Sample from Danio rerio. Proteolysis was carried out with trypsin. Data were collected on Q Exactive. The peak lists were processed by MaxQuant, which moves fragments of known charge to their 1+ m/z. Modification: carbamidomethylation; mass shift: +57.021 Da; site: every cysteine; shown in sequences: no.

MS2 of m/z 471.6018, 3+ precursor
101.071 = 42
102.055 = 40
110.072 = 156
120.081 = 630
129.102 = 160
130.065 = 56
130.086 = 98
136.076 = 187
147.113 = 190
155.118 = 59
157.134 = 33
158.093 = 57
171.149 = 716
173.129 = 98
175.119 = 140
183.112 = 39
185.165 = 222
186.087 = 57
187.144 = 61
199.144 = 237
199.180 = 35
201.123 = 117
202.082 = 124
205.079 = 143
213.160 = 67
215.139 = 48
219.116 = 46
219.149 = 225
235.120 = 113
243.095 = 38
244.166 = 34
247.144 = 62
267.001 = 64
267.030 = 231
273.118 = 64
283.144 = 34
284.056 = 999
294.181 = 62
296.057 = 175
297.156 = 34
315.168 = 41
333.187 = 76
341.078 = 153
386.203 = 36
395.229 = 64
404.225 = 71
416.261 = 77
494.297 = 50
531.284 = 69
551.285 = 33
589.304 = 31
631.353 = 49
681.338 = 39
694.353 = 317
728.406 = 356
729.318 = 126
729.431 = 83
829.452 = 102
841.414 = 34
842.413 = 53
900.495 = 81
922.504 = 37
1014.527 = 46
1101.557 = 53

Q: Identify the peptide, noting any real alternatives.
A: VVLSNATPHVTFK - very strong

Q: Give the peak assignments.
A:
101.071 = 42 [?]
102.055 = 40 [?]
110.072 = 156 [H immonium]
120.081 = 630 [F immonium]
129.102 = 160 [y1-H2O]
130.065 = 56 [?]
130.086 = 98 [y1-NH3]
136.076 = 187 [?]
147.113 = 190 [y1]
155.118 = 59 [?]
157.134 = 33 [?]
158.093 = 57 [?]
171.149 = 716 [a2]
173.129 = 98 [?]
175.119 = 140 [?]
183.112 = 39 [?]
185.165 = 222 [?]
186.087 = 57 [?]
187.144 = 61 [?]
199.144 = 237 [b2]
199.180 = 35 [?]
201.123 = 117 [?]
202.082 = 124 [?]
205.079 = 143 [?]
213.160 = 67 [?]
215.139 = 48 [?]
219.116 = 46 [?]
219.149 = 225 [?]
235.120 = 113 [?]
243.095 = 38 [?]
244.166 = 34 [?]
247.144 = 62 [?]
267.001 = 64 [?]
267.030 = 231 [?]
273.118 = 64 [int. SNA]
283.144 = 34 [?]
284.056 = 999 [?]
294.181 = 62 [y2]
296.057 = 175 [?]
297.156 = 34 [int. LSN-H2O]
315.168 = 41 [int. LSN]
333.187 = 76 [?]
341.078 = 153 [?]
386.203 = 36 [int. LSNA]
395.229 = 64 [y3]
404.225 = 71 [?]
416.261 = 77 [?]
494.297 = 50 [y4]
531.284 = 69 [?]
551.285 = 33 [y10²⁺]
589.304 = 31 [?]
631.353 = 49 [y5]
681.338 = 39 [?]
694.353 = 317 [?]
728.406 = 356 [y6]
729.318 = 126 [?]
729.431 = 83 [?]
829.452 = 102 [y7]
841.414 = 34 [?]
842.413 = 53 [?]
900.495 = 81 [y8]
922.504 = 37 [?]
1014.527 = 46 [y9]
1101.557 = 53 [y10]

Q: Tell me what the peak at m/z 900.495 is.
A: The ion y8 gives the peak at m/z 900.495; it corresponds to the last 8 residues (ATPHVTFK), charge 1+.

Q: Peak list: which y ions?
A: y1, y2, y3, y4, y5, y6, y7, y8, y9 and y10.

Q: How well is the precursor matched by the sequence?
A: The m/z should be 471.6014 in theory, so the error is +0.9 ppm.

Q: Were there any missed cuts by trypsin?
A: None present.